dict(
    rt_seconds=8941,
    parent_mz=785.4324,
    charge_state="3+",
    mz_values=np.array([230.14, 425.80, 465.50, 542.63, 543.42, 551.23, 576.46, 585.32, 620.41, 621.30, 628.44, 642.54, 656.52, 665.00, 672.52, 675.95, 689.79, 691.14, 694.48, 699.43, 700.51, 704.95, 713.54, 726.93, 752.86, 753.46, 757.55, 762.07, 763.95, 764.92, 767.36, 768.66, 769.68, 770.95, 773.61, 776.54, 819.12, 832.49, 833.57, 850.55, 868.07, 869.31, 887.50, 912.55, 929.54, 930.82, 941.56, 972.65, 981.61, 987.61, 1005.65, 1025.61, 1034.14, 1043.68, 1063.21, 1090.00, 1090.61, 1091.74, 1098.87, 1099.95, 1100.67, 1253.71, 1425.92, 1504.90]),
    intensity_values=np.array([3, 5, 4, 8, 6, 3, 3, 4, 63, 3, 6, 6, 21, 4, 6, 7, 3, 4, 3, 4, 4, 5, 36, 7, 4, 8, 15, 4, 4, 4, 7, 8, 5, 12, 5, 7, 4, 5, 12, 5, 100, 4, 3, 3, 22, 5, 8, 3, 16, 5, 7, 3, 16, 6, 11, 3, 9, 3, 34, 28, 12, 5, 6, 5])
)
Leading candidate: [TMT6plex]-YTSLRPGPPLNPPDFQGLR
Confidence: 99%
Chemical formula: C105[13C]4H169N28[15N]O29 | Calculated monoisotopic mass: 2353.2746 Da | Precursor mass error: +0.3 ppm | Matched intensity: 57% | Bond coverage: 14 of 18 | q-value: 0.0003 | Protein match: Centrobin (CNTROB, Q8N137) | Residues: 169-187 | Measured neutral mass: 2353.275 Da
Assignments: 425.80 = b5(2+) | 620.41 = y5 | 621.30 = y5 isotope | 656.52 = b10(2+) | 675.95 = y12(2+) | 694.48 = b4 | 713.54 = b11(2+) | 762.07 = b12(2+) | 833.57 = b5-NH3 | 850.55 = b5 | 868.07 = b14(2+) | 887.50 = y16(2+) | 912.55 = y8-NH3 | 929.54 = y8 | 941.56 = b15(2+) | 981.61 = y18(2+) | 987.61 = b7-NH3 | 1005.65 = b16(2+) | 1034.14 = b17(2+) | 1043.68 = y9 | 1090.61 = b18(2+) | 1253.71 = y11 | 1425.92 = b11

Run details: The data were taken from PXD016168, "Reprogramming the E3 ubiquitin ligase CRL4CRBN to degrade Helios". The sample analysed here came from Homo sapiens. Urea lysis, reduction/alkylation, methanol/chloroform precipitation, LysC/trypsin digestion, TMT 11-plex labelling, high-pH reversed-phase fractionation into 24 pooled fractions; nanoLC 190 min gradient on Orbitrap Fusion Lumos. Sample conditions: run type: fraction series; strain: Jurkat; material: cells; health: T-cell acute lymphoblastic leukemia cell line; time: 4 hours; tmt channels: vehicle (DMSO) x3, ALV1 1 µM, ALV2 1 µM; fraction: 13. Cleavage enzyme: trypsin. MS2 spectra: CID, acquired on Orbitrap Fusion Lumos. MS2 resolution: low (0.5 m/z tolerance).